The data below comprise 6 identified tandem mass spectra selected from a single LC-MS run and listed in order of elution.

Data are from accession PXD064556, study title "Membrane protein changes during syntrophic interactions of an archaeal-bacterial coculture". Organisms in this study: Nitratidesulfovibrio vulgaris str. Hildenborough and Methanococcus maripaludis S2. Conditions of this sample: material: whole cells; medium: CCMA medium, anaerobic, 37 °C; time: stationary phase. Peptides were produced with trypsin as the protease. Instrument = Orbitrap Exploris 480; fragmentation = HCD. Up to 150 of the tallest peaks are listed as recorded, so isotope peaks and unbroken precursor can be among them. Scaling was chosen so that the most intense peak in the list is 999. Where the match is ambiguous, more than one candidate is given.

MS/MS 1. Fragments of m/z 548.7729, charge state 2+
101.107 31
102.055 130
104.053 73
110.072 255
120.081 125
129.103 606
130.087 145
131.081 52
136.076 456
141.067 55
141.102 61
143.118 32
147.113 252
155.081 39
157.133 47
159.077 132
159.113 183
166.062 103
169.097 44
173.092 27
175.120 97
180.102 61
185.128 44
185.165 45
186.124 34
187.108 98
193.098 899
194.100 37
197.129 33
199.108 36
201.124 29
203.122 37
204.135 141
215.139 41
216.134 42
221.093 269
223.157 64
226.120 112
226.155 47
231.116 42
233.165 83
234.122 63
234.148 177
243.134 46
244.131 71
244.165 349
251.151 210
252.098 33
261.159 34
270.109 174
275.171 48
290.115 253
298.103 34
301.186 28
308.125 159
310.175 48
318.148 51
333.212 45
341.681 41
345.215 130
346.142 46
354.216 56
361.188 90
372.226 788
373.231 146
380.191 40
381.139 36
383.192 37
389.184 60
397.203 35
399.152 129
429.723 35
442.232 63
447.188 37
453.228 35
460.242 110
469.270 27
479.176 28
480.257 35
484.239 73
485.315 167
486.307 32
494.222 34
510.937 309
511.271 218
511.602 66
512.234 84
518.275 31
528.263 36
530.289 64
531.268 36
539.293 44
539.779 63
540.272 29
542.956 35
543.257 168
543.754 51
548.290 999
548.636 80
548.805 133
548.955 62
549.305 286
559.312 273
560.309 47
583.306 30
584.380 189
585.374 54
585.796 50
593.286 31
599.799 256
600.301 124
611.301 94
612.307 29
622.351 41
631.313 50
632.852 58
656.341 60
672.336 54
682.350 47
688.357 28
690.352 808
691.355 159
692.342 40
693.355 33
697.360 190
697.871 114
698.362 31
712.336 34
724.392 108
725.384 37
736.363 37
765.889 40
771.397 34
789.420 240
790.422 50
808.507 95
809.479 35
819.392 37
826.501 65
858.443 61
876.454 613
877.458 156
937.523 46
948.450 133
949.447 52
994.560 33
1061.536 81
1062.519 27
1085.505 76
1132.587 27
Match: GYSVMVDTPK
Probability: 99%
Chemical formula: C48H77N11O16S
Observed mass: 1095.531 Da
Fragment assignments: Imm-K = 101.107, Imm-M = 104.053, y1-H2O = 129.103, y1-NH3 = 130.087, Imm-Y = 136.076, y1 = 147.113, a2 = 193.098, a2 isotope = 194.100, b2 = 221.093, y2-H2O = 226.155, y2 = 244.165, b3-H2O = 290.115, b3 = 308.125, int SVM = 318.148, y3 = 345.215, int MVD = 346.142, b4-H2O = 389.184, y8-H2O++ = 429.723, y4-H2O = 442.232, y4 = 460.242, y5 = 559.312, y6-H2O = 672.336, y6 = 690.352, y6 isotope = 691.355, y7 = 789.420, y7 isotope = 790.422, y8-H2O = 858.443, y8 = 876.454, y8 isotope = 877.458

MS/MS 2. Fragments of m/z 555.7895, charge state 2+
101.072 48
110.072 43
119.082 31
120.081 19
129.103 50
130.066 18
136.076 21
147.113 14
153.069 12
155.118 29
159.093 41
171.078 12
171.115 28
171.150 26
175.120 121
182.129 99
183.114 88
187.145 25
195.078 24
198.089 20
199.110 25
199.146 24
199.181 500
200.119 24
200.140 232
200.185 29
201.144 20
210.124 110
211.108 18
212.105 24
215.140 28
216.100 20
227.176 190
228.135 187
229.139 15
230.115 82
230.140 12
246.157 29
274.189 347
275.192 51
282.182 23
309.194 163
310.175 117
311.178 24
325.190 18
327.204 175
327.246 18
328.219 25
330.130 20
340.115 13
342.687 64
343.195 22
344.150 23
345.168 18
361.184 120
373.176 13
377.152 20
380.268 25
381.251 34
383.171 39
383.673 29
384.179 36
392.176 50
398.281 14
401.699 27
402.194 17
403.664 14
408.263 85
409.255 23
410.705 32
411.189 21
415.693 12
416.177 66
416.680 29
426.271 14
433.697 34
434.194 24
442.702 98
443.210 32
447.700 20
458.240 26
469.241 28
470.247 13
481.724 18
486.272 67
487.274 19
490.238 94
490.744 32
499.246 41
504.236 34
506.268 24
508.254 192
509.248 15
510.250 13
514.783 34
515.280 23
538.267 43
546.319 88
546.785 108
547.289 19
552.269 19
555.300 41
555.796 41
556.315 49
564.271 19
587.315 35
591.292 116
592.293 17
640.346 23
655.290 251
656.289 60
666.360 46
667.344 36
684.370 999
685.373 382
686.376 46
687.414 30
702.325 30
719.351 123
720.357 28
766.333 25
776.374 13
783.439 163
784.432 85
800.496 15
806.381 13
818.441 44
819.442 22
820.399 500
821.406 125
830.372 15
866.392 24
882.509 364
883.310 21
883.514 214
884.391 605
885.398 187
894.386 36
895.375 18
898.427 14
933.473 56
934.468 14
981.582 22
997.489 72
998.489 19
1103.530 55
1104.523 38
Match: LLTQM(ox)FGER
Probability: 99%
Chemical formula: C48H79N13O15S
Observed mass: 1109.564 Da
Fragment assignments: Imm-Q = 101.072, Imm-F = 120.081, y1 = 175.120, a2 = 199.181, a2 isotope = 200.185, b2 = 227.176, y3 = 361.184, int TQM(ox) = 377.152, y6-H2O++ = 383.171, y6-H2O++ isotope = 383.673, y6++ = 392.176, y7-CH4SO++ = 410.705, y7-H2O++ = 433.697, y7++ = 442.702, y4-H2O = 490.238, y8++ = 499.246, y4 = 508.254, p-H2O++ = 546.785, p-H2O++ isotope = 547.289, y5-CH4SO = 591.292, y5-CH4SO isotope = 592.293, y5 = 655.290, y5 isotope = 656.289, y6-CH4SO = 719.351, y6-CH4SO isotope = 720.357, y7-CH4SO = 820.399, y7-CH4SO isotope = 821.406, y7-H2O = 866.392, y7 = 884.391, y7 isotope = 885.398, y8 = 997.489, y8 isotope = 998.489
Another precursor seems to contribute: QVVVPTPDVR/2 at m/z 555.32, with b2 = 228.135, y2 = 274.189, b3 = 327.204, b4 = 426.271, y4 = 486.272, y5 = 587.315, y6 = 684.370, y7 = 783.439, y8 = 882.509, y9 = 981.582

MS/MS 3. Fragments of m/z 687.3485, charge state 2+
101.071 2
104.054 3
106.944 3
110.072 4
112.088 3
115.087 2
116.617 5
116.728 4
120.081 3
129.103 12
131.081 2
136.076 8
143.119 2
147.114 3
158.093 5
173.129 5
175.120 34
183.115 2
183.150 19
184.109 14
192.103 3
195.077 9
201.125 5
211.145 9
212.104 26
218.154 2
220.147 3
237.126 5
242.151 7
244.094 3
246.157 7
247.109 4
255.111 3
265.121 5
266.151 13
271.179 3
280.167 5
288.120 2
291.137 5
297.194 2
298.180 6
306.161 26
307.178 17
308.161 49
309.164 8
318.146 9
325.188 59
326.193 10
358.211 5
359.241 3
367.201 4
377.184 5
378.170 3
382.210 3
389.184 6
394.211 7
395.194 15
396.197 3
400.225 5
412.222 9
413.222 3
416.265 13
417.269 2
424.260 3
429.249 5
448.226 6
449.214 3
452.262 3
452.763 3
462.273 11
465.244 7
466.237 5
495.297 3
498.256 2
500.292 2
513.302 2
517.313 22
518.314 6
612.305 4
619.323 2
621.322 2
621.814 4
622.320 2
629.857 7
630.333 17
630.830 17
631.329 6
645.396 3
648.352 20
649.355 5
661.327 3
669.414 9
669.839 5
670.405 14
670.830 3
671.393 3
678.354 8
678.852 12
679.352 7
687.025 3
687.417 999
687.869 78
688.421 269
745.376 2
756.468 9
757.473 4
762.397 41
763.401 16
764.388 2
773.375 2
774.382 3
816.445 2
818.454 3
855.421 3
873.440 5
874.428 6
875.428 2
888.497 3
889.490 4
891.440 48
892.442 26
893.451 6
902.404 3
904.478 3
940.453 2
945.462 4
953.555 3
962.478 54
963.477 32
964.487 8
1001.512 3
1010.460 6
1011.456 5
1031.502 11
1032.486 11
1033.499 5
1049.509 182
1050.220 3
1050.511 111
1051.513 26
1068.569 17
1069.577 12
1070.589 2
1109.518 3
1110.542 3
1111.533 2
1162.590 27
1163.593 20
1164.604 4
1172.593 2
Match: NPISAENMTGLAR
Probability: 99%
Chemical formula: C56H96N18O20S
Observed mass: 1372.682 Da
Fragment assignments: Imm-M = 104.054, Imm-R-NH3 = 112.088, y1-NH3 = 158.093, int IS-CO = 173.129, y1 = 175.120, int IS-H2O = 183.115, int PI-CO = 183.150, a2 = 184.109, b2-NH3 = 195.077, int IS = 201.125, int PI = 211.145, b2 = 212.104, int GLA = 242.151, int EN = 244.094, y2 = 246.157, int PIS-H2O = 280.167, int SAE = 288.120, a3 = 297.194, int PIS = 298.180, b3-H2O = 307.178, b3-NH3 = 308.161, b3-NH3 isotope = 309.164, b3 = 325.188, b3 isotope = 326.193, y3 = 359.241, b4-H2O = 394.211, b4-NH3 = 395.194, b4-NH3 isotope = 396.197, b4 = 412.222, b4 isotope = 413.222, y4 = 416.265, y4 isotope = 417.269, b5-H2O = 465.244, b5-NH3 = 466.237, int PISAE = 498.256, y5 = 517.313, y5 isotope = 518.314, b6 = 612.305, y12-H2O++ = 621.322, y12-NH3++ = 621.814, y12-NH3++ isotope = 622.320, y12++ = 630.333, y12++ isotope = 630.830, y12++ 2nd isotope = 631.329, y6 = 648.352, y6 isotope = 649.355, y7-NH3 = 745.376, y7 = 762.397, y7 isotope = 763.401, y8 = 891.440, y8 isotope = 892.442, y8 2nd isotope = 893.451, y9 = 962.478, y9 isotope = 963.477, y9 2nd isotope = 964.487, y10-H2O = 1031.502, y10-NH3 = 1032.486, y10 = 1049.509, y10 isotope = 1050.511, y10 2nd isotope = 1051.513, b11-H2O = 1110.542, y11 = 1162.590, y11 isotope = 1163.593, y11 2nd isotope = 1164.604

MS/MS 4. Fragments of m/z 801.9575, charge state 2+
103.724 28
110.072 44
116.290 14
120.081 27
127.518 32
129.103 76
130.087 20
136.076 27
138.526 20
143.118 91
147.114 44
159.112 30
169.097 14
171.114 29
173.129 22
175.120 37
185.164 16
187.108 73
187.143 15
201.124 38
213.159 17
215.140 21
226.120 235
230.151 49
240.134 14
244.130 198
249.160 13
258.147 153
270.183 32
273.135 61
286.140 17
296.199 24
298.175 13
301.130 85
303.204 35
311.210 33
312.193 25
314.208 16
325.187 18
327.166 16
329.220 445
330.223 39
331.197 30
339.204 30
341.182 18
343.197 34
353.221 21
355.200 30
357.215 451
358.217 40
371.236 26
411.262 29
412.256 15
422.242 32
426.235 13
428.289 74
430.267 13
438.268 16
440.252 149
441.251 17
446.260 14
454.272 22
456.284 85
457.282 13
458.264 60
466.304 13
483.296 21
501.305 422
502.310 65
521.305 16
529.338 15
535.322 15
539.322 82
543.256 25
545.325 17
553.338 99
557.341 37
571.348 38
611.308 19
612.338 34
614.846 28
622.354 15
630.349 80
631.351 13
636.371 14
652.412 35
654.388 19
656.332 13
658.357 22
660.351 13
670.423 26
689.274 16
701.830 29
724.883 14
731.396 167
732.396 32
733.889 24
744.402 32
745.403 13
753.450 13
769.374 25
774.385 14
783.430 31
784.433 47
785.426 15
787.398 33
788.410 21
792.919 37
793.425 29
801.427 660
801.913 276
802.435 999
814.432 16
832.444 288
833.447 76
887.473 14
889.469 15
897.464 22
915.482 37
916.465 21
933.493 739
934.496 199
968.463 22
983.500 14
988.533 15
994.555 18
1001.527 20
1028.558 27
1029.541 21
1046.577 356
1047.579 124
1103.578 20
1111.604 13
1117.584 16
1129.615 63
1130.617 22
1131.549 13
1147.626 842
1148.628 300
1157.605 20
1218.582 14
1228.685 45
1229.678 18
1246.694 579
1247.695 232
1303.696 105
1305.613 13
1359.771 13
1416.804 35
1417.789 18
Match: VSGIVTLTTTEPTGVK
Probability: 99%
Chemical formula: C70H123N17O25
Observed mass: 1601.900 Da
Fragment assignments: y1-H2O = 129.103, y1-NH3 = 130.087, int GI-CO = 143.118, y1 = 147.114, a2 = 159.112, b2-H2O = 169.097, int GI = 171.114, int VT-CO = 173.129, int IV-CO = 185.164, b2 = 187.108, int TL-CO = 187.143, int VT = 201.124, int IV = 213.159, int TL = 215.140, b3-H2O = 226.120, int SGI-H2O = 240.134, b3 = 244.130, int SGI = 258.147, int GIV = 270.183, int IVT-H2O = 296.199, y3 = 303.204, int IVT = 314.208, a4 = 329.220, a4 isotope = 330.223, b4-H2O = 339.204, int PTGV = 355.200, b4 = 357.215, b4 isotope = 358.217, a5 = 428.289, b5 = 456.284, y5-H2O = 483.296, y5 = 501.305, y5 isotope = 502.310, b6-H2O = 539.322, y6-H2O = 612.338, y12-H2O++ = 614.846, y6 = 630.349, y6 isotope = 631.351, b7-H2O = 652.412, b7 = 670.423, y7 = 731.396, y7 isotope = 732.396, b8-H2O = 753.450, y8-H2O = 814.432, y8 = 832.444, y8 isotope = 833.447, y9-H2O = 915.482, y9-NH3 = 916.465, y9 = 933.493, y9 isotope = 934.496, y10-H2O = 1028.558, y10 = 1046.577, y10 isotope = 1047.579, y11-H2O = 1129.615, y11-H2O isotope = 1130.617, y11 = 1147.626, y11 isotope = 1148.628, y12-H2O = 1228.685, y12-H2O isotope = 1229.678, y12 = 1246.694, y12 isotope = 1247.695, y13 = 1359.771, y14 = 1416.804

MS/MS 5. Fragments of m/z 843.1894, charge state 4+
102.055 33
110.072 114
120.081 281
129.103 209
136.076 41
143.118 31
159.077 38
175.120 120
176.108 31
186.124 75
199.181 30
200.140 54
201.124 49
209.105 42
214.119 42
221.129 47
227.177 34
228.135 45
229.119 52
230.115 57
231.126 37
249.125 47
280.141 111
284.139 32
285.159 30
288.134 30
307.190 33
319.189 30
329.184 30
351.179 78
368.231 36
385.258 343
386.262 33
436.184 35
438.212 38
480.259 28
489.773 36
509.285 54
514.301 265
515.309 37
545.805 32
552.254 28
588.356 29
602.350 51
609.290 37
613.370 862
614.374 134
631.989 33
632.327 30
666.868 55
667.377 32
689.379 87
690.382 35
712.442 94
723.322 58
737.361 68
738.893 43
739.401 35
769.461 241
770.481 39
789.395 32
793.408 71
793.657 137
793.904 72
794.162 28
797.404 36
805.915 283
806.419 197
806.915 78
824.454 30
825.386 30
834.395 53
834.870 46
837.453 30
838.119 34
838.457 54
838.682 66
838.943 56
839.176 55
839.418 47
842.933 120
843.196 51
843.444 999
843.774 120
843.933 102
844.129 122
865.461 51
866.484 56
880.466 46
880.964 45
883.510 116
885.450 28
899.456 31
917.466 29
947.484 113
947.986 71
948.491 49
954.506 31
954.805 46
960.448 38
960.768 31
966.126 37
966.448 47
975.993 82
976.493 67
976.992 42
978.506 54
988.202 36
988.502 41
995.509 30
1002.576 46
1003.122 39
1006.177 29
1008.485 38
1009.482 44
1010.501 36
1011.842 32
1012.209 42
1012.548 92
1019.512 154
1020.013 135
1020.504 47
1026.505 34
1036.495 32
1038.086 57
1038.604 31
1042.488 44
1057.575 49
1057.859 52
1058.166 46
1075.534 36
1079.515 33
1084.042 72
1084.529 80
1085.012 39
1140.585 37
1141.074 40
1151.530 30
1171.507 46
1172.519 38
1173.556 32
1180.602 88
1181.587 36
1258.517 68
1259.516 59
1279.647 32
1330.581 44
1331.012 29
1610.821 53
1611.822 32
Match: AKHATPKLDQLESGPWPSFVSDIKQEAAYR
Probability: 99%
Chemical formula: C152H233N41O46
Observed mass: 3368.728 Da
Fragment assignments: Imm-E = 102.055, Imm-H = 110.072, Imm-F = 120.081, Imm-Y = 136.076, y1 = 175.120, b2 = 200.140, b3-H2O = 319.189, int GPWP = 438.212, y4 = 480.259, y8++ = 489.773, b5 = 509.285, b10++ = 545.805, b11++ = 602.350, y16+++ = 631.989, y16+++ isotope = 632.327, b12++ = 666.868, y6 = 737.361, b14++ = 738.893, b14++ isotope = 739.401, y28++++ = 793.408, y28++++ isotope = 793.657, y28++++ 2nd isotope = 793.904, y14-NH3++ = 797.404, y14++ = 805.915, y14++ isotope = 806.419, y14++ 2nd isotope = 806.915, p-H2O++++ = 838.682, p-NH3++++ = 838.943, p++++ = 843.196, y7 = 865.461, b16++ = 880.466, b16++ isotope = 880.964, y16++ = 947.484, y16++ isotope = 947.986, y16++ 2nd isotope = 948.491, y17++ = 975.993, y17++ isotope = 976.493, y17++ 2nd isotope = 976.992, y18-H2O++ = 1010.501, y18++ = 1019.512, y18++ isotope = 1020.013, y19++ = 1084.042, y20++ = 1140.585, y10 = 1180.602, y14 = 1610.821, y14 isotope = 1611.822

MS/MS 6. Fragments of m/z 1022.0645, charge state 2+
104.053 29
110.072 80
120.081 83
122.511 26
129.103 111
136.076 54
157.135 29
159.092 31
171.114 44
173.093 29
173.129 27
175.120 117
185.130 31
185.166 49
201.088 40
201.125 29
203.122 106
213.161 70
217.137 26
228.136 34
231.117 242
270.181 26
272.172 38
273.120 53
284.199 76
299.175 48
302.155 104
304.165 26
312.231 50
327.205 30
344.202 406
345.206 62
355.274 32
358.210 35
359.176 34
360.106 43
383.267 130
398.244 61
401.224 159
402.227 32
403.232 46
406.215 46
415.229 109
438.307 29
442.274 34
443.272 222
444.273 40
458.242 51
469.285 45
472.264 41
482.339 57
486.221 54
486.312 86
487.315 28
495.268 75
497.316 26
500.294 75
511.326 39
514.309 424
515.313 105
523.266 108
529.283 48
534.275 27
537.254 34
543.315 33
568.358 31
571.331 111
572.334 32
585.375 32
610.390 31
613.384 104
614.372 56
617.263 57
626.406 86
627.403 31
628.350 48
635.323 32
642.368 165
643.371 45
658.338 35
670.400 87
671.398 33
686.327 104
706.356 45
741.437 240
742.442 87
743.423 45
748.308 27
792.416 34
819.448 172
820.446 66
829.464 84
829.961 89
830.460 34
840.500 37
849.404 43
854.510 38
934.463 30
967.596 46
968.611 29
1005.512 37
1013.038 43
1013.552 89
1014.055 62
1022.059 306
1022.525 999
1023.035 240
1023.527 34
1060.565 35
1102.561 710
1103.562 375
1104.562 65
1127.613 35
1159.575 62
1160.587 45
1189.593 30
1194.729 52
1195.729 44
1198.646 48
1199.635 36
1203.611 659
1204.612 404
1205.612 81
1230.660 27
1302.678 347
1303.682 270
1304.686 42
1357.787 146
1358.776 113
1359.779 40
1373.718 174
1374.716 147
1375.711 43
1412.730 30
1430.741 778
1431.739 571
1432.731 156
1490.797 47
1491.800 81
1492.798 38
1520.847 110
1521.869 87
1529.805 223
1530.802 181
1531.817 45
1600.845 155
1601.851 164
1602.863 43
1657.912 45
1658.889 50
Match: MVLVAVGAVTPADLATMVER
Probability: 99%
Chemical formula: C89H155N23O27S2
Observed mass: 2042.114 Da
Fragment assignments: Imm-M = 104.053, int LA-CO = 157.135, int VA = 171.114, int AT = 173.093, int VT-CO = 173.129, y1 = 175.120, int LA = 185.130, int VL-CO = 185.166, int VT = 201.125, a2 = 203.122, int VL = 213.161, int AVG = 228.136, b2 = 231.117, int VAV = 270.181, int LVA = 284.199, int AVGA = 299.175, y2 = 304.165, int VLV = 312.231, int VAVG = 327.205, b3 = 344.202, b3 isotope = 345.206, int VLVA = 383.267, y3 = 403.232, b4 = 443.272, b4 isotope = 444.273, a5 = 486.312, a5 isotope = 487.315, b5 = 514.309, b5 isotope = 515.313, y4 = 534.275, b6 = 613.384, y5 = 635.323, b7 = 670.400, b7 isotope = 671.398, y6 = 706.356, b8 = 741.437, b8 isotope = 742.442, y16-NH3++ = 792.416, y7 = 819.448, y7 isotope = 820.446, b9 = 840.500, y8 = 934.463, y9 = 1005.512, p-NH3++ = 1013.552, p-NH3++ isotope = 1014.055, p++ = 1022.059, y10 = 1102.561, y10 isotope = 1103.562, y10 2nd isotope = 1104.562, y11 = 1203.611, y11 isotope = 1204.612, y11 2nd isotope = 1205.612, y12 = 1302.678, y12 isotope = 1303.682, y12 2nd isotope = 1304.686, y13 = 1373.718, y13 isotope = 1374.716, y13 2nd isotope = 1375.711, y14-H2O = 1412.730, y14 = 1430.741, y14 isotope = 1431.739, y14 2nd isotope = 1432.731, y15 = 1529.805, y15 isotope = 1530.802, y15 2nd isotope = 1531.817, y16 = 1600.845, y16 isotope = 1601.851, y16 2nd isotope = 1602.863